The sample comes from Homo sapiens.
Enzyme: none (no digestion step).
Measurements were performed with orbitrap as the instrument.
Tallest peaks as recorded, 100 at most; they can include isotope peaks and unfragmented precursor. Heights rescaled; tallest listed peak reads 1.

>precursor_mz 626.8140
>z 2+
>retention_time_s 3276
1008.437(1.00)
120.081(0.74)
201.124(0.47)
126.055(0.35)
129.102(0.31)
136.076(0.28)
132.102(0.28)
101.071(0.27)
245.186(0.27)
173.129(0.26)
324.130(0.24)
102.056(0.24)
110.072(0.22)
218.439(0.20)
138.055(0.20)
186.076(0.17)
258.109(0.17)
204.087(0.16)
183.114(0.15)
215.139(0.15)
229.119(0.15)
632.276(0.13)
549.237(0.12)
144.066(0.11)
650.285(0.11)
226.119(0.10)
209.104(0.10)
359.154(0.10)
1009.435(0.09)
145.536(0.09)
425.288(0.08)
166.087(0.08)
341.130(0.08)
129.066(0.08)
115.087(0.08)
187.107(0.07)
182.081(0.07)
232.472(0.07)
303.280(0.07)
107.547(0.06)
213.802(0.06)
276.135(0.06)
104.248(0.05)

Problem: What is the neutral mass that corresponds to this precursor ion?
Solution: 1251.613 Da, calculated as (m/z − 1.00728) × 2.

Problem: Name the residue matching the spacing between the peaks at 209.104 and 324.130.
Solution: The observed gap, 115.026, agrees with the residue mass of aspartate (D), 115.027.

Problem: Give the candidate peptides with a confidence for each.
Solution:
- AHDPQTTQELL, probability 99%

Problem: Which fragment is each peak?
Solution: 132.102 [y(1)+], 245.186 [y(2)+], 209.104 [b(2)+], 324.130 [b(3)+], 549.237 [b(5)+], 650.285 [b(6)+], 1008.437 [b(9)+], 632.276 [b(6)-H2O+], 359.154 [int(TQE)], 101.071 [imm Q], 102.056 [imm E], 110.072 [imm H], 1009.435 [b(9)+ iso1]

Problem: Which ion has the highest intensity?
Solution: m/z 1008.437 is labelled b(9)+, which refers to the first 9 residues (AHDPQTTQE), charge 1+.

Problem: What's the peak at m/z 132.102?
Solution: Ion y(1)+ is the peak at m/z 132.102: the last residue (L), charge 1+.

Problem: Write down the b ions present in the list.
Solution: b2, b3, b5, b6 and b9.

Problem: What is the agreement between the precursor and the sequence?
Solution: +3.1 ppm, based on a calculated m/z of 626.8120.